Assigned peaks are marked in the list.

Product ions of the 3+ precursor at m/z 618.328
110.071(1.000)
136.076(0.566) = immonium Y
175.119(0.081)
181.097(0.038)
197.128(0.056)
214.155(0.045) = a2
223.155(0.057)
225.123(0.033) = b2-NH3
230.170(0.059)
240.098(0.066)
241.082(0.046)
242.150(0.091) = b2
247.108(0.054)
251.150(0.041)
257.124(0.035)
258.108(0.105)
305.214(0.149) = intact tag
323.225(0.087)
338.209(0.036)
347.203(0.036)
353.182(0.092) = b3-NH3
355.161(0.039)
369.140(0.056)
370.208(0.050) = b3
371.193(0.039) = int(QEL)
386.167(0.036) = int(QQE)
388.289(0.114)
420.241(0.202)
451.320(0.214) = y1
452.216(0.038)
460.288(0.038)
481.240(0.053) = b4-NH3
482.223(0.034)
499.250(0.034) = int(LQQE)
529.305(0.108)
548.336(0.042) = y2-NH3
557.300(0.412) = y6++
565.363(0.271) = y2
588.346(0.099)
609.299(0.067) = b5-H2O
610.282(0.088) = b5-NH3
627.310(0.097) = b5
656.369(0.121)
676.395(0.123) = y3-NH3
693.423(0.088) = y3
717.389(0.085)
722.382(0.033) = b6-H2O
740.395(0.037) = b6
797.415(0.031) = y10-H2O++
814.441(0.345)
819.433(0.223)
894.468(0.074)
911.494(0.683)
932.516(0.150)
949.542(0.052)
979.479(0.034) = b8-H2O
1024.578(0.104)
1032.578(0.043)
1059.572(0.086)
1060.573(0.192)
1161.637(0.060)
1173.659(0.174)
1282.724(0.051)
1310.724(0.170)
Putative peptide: QLQQELQEYQNK(+304.21) (prob. 0.99)
Mods: a TMTpro tag on K12
Chemical formula: C74[13C]7H130N20[15N]2O27
Monoisotopic mass: 1851.9651 Da
Backbone bonds with an ion: 7 of 11
Neutral mass: 1851.962 Da

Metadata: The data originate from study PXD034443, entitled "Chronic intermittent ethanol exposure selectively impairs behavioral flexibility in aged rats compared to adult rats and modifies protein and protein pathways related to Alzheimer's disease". The sample derives from Rattus norvegicus. Cleaved with trypsin. The peptides were measured on Q Exactive HF.